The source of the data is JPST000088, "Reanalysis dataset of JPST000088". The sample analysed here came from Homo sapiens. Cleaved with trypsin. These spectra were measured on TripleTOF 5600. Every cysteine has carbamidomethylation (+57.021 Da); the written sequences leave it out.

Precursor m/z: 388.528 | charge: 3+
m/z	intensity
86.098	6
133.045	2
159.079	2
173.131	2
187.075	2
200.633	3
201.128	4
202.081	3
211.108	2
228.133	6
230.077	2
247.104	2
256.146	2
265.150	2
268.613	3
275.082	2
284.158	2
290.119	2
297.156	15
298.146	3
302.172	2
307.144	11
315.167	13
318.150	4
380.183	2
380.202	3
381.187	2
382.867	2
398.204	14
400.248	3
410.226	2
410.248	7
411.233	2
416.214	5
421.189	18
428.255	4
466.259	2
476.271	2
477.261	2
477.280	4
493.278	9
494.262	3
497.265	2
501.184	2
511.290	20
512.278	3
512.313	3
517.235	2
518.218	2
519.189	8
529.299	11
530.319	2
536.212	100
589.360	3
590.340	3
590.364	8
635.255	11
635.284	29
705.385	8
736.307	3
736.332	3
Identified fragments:
- y2 +CK, 307.144
- y3 +N, 421.189
- y4 +D, 536.212
- y4++, 268.613
- y5 +V, 635.284
- y5++, 318.150
- y6 +T, 736.332
- b2 +IN, 228.133
- b3 +S, 315.167
- b4 +I, 428.255
- b5 +T, 529.299
- y2-NH3, 290.119
- y4-NH3, 519.189
- y9-NH3++, 517.235
- b2-NH3, 211.108
- b3-H2O, 297.156
- b3-NH3, 298.146
- b5-H2O, 511.290
- b5-NH3, 512.278
- int(NS), 202.081
- int(DN), 230.077
- int(NC), 275.082
- int(SIT), 302.172
- int(NSIT), 416.214
- L/I immonium, 86.098
- C(cam) immonium, 133.045
Match: INSITVDNCK
Estimated probability: 0.99
Chemical formula: C47H82N14O18S
Monoisotopic mass: 1162.5652 Da
Intensity explained: 69%
Bonds covered: 7 of 9
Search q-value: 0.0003
Observed mass: 1162.562 Da